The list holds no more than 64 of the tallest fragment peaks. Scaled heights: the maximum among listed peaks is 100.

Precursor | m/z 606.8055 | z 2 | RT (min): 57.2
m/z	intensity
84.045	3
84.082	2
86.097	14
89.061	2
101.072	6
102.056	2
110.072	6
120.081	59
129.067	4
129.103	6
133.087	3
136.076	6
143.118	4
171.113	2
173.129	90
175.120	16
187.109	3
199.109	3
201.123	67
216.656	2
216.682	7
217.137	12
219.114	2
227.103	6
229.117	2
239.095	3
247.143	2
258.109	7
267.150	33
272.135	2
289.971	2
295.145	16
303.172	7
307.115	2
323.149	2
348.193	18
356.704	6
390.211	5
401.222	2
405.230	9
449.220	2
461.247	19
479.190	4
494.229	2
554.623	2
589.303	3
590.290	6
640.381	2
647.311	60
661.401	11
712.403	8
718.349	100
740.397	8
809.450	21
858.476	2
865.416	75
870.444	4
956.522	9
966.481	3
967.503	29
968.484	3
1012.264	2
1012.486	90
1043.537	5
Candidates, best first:
1. TVFFAGEATNR (firm)
Mods: none; Formula: C54H81N15O17; Calculated mass: 1211.5935 Da; Precursor error: +2.4 ppm; Share of listed intensity explained: 74%; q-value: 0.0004; Protein: Lysine-specific histone demethylase 2 (KDM1B, Q8NB78); Protein positions: 789-799; Precursor neutral mass: 1211.596 Da; Residues the ladder does not order: T1-V2, T9-N10
Peak assignments:
* 84.045 = E-H2O immonium
* 101.072 = internal AG-CO
* 102.056 = E immonium
* 120.081 = F immonium
* 129.067 = internal AG
* 173.129 = a(2)
* 175.120 = y(1)
* 201.123 = b(2)
* 219.114 = internal FA
* 247.143 = internal VF
* 258.109 = internal AGE
* 267.150 = internal FF-CO
* 272.135 = y(2)-NH3
* 295.145 = internal FF
* 348.193 = b(3)
* 390.211 = y(3)
* 461.247 = y(4)
* 590.290 = y(5)
* 647.311 = y(6)
* 718.349 = y(7)
* 865.416 = y(8)
* 1012.486 = y(9)

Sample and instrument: The sample material stems from Homo sapiens. Experimental condition: extract: MHC class I immunoprecipitated peptides. No digest: the peptides were measured without adding a protease. Spectra from orbitrap.